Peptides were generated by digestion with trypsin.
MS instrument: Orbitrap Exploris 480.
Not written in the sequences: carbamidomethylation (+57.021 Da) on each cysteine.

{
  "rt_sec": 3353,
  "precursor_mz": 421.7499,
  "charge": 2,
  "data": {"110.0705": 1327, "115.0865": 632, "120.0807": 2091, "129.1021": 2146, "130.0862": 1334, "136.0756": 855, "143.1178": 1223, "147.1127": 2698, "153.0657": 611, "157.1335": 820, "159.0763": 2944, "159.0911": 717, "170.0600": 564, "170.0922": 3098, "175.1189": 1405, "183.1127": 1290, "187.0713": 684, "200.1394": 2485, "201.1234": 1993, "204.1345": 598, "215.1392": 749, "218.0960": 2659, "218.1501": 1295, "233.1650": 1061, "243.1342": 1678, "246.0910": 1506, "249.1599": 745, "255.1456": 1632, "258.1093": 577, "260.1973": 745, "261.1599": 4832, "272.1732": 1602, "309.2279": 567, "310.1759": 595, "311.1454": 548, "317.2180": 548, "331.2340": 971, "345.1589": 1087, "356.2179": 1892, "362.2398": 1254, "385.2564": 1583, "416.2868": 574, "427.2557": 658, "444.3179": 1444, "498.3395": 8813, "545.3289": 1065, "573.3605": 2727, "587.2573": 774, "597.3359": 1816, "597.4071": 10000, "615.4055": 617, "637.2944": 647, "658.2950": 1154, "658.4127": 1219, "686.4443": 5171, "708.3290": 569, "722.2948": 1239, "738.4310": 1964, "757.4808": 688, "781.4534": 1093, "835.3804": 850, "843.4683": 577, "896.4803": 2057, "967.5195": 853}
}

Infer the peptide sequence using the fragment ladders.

Precursor neutral mass is 841.485 Da (m/z 421.7499, charge state 2+).

For the y series, read from the C-terminus and start from water plus a proton (19.018):
y1 175.1189: +156.1011 = R
y2 272.1732: +97.0543 = P
y3 385.2564: +113.0832 = L/I
y4 498.3395: +113.0831 = L/I
y5 597.4071: +99.0676 = V
End of the y ladder to MH+: 245.09 = a gap that fits M + N (order open)

Reading from the N-terminal end, the b series starts at a proton (1.007):
b2 246.0910: +245.0837 = a gap that fits M + N (order open)
b3 345.1589: +99.0679 = V

Sequence with mass gaps: [245.0837]VLLPR. L is written for L/I.

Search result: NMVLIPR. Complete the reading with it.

NM accounts for the 245.0837 gap (calc. 245.083).
Total: 841.484 Da calculated, 841.485 Da from the precursor.

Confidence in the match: 95%
Labelled peaks: 175.1189 is y(1) | 218.0960 is a(2) | 246.0910 is b(2) | 255.1456 is y(2)-NH3 | 272.1732 is y(2) | 345.1589 is b(3) | 356.2179 is y(6)-NH3 2+ | 385.2564 is y(3) | 498.3395 is y(4) | 597.4071 is y(5)